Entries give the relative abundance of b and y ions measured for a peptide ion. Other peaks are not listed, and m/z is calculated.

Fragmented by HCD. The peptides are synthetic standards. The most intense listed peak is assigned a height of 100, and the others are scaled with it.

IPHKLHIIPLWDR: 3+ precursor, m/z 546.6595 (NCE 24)
175.119 : 4 y1
211.144 : 6 b2
343.685 : 29 y5^2+
348.203 : 1 b3
363.724 : 9 b6^2+
400.227 : 5 y6^2+
420.266 : 40 b7^2+
476.225 : 4 y3
476.808 : 63 b8^2+
581.877 : 1 b10^2+
589.309 : 3 y4
645.888 : 6 y10^2+
686.362 : 100 y5
714.417 : 23 y11^2+
726.441 : 3 b6
762.944 : 25 y12^2+
799.446 : 11 y6
839.525 : 7 b7
912.530 : 3 y7
952.609 : 7 b8

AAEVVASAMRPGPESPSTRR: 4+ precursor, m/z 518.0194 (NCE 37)
143.081 : 81 b2
175.119 : 72 y1
272.124 : 56 b3
308.680 : 16 y5^2+
352.196 : 60 y6^2+
371.193 : 12 b4
465.244 : 4 y8^2+
481.249 : 7 y13^3+
510.260 : 57 y14^3+
519.300 : 3 y4
533.939 : 100 y15^3+
542.284 : 28 b11^2+
566.962 : 95 y16^3+
599.984 : 20 y17^3+
616.353 : 11 y5
620.331 : 8 y11^2+
642.999 : 4 y18^3+
685.852 : 8 y12^2+
703.385 : 8 y6
721.370 : 9 y13^2+
764.886 : 52 y14^2+
800.405 : 69 y15^2+
849.939 : 21 y16^2+
1083.554 : 4 y10

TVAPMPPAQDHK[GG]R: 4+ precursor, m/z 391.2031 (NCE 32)
175.119 : 21 y1
201.123 : 23 b2
272.160 : 23 b3
277.662 : 4 y3^2+
354.853 : 6 y8^3+
369.213 : 42 b4
399.204 : 6 y5^2+
417.257 : 14 y2
434.723 : 24 y6^2+
483.249 : 100 y7^2+
500.254 : 7 b5
531.776 : 66 y8^2+
554.316 : 48 y3
669.343 : 32 y4
797.401 : 32 y5
868.438 : 40 y6
965.491 : 23 y7